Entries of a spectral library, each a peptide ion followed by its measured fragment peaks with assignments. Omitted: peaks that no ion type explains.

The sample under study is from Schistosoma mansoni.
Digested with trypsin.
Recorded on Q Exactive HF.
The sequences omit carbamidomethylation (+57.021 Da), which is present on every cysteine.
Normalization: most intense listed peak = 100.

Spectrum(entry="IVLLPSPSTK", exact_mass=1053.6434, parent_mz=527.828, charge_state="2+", x=[84.081,86.096,129.102,130.086,147.112,185.092,185.164,213.159,326.243,432.244,519.277,616.328,729.414,842.496], intensity=[18,100,23,7,6,23,38,36,13,32,10,90,10,22], annotation=["imm K-NH3","imm L/I","y(1)-H2O","y(1)-NH3","y(1)","int PS","a(2)","b(2)","b(3)","y(4)","y(5)","y(6)","y(7)","y(8)"])
P(correct): 99%